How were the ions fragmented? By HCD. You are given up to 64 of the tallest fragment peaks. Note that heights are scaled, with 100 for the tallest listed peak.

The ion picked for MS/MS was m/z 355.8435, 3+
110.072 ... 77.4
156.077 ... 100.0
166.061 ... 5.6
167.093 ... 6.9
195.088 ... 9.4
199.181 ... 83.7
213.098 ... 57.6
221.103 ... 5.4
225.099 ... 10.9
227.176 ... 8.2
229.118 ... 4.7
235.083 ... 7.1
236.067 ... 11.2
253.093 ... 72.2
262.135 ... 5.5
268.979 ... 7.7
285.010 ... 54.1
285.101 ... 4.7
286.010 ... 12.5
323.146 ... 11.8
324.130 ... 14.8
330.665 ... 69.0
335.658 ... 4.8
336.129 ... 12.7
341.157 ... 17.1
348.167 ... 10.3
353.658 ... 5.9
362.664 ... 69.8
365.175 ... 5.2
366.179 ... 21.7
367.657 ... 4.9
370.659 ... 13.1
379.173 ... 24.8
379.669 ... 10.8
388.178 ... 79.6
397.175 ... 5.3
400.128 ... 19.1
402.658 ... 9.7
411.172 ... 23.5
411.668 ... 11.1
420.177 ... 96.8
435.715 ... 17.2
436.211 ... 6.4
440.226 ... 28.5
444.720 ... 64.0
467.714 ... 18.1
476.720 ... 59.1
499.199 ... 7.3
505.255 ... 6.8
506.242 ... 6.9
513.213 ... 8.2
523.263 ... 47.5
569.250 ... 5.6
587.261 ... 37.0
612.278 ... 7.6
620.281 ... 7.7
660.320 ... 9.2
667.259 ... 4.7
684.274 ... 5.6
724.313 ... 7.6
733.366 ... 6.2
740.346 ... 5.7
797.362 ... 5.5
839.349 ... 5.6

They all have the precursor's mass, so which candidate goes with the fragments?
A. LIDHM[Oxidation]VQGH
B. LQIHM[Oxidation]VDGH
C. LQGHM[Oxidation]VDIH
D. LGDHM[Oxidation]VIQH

Answer: A
Compare the matched b and y ions: 11 for A, 3 for B, 3 for C and 2 for D.

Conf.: 0.99
Assigned peaks: [(110.072, "immonium H"), (156.077, "y1"), (195.088, "y2-H2O"), (199.181, "a2"), (213.098, "y2"), (225.099, "int DH-CO"), (227.176, "b2"), (229.118, "int ID"), (253.093, "int DH"), (285.101, "int HM[Oxidation]"), (323.146, "y3-H2O"), (324.130, "y3-NH3"), (330.665, "y6-CH4SO^2+"), (341.157, "y3"), (362.664, "y6^2+"), (366.179, "int IDH"), (388.178, "y7-CH4SO^2+"), (400.128, "int DHM[Oxidation]"), (411.172, "y7-H2O^2+"), (411.668, "y7-NH3^2+"), (420.177, "y7^2+"), (440.226, "y4"), (444.720, "y8-CH4SO^2+"), (467.714, "y8-H2O^2+"), (476.720, "y8^2+"), (499.199, "int DHM[Oxidation]V"), (513.213, "int IDHM[Oxidation]"), (523.263, "y5-CH4SO"), (587.261, "y5"), (660.320, "y6-CH4SO"), (724.313, "y6"), (839.349, "y7")]